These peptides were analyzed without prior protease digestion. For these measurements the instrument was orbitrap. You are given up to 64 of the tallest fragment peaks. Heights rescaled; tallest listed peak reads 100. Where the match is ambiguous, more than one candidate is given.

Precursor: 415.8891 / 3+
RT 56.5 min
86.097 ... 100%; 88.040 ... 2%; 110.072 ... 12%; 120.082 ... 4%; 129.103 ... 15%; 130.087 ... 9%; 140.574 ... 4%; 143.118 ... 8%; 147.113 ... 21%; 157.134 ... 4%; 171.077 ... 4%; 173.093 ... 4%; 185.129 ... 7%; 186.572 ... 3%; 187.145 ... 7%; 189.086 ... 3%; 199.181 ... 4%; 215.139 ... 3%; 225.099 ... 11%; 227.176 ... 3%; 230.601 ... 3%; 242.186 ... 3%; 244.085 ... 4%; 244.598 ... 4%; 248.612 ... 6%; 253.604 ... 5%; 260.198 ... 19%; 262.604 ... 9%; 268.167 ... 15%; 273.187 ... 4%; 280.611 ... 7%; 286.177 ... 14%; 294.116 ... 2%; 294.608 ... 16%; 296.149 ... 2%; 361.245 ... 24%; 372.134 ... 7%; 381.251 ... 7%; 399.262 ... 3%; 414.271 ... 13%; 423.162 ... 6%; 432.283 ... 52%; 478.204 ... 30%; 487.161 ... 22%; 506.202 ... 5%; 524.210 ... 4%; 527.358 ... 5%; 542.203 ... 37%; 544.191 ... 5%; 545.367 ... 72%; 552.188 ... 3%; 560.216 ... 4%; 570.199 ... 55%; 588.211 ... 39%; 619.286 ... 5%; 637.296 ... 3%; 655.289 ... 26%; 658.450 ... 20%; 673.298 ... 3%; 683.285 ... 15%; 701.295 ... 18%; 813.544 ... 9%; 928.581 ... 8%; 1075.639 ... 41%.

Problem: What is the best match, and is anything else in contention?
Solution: HSM(+15.99)DTLLATLK (prob. 0.99)

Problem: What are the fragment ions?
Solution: 147.113 -> y1+ | 260.198 -> y2+ | 361.245 -> y3+ | 432.283 -> y4+ | 545.367 -> y5+ | 273.187 -> y5++ | 658.450 -> y6+ | 225.099 -> b2+ | 372.134 -> b3+ | 186.572 -> b3++ | 487.161 -> b4+ | 244.085 -> b4++ | 588.211 -> b5+ | 294.608 -> b5++ | 701.295 -> b6+ | 129.103 -> y1-H2O+ | 130.087 -> y1-NH3+ | 242.186 -> y2-H2O+ | 414.271 -> y4-H2O+ | 527.358 -> y5-H2O+ | 423.162 -> b4-CH4SO+ | 524.210 -> b5-CH4SO+ | 570.199 -> b5-H2O+ | 637.296 -> b6-CH4SO+ | 683.285 -> b6-H2O+ | 560.216 -> a5+ | 673.298 -> a6+ | 157.134 -> int. LA-CO | 173.093 -> int. AT | 185.129 -> int. LA | 187.145 -> int. TL-CO | 199.181 -> int. LL-CO | 215.139 -> int. TL | 227.176 -> int. LL | 268.167 -> int. LAT-H2O | 286.177 -> int. LAT | 399.262 -> int. TLLA | 86.097 -> Imm-L/I | 88.040 -> Imm-D | 110.072 -> Imm-H

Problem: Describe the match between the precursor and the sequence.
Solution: m/z calculated: 415.8884. Resulting error: +1.6 ppm.

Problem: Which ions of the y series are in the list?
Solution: y1, y2, y3, y4, y5 and y6.

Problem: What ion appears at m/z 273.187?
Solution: The peak at m/z 273.187 is assigned to y5++, which represents the last 5 residues (LATLK), charge 2+.

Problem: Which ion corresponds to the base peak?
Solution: Identity of m/z 86.097: Imm-L/I - the immonium ion of leucine or isoleucine.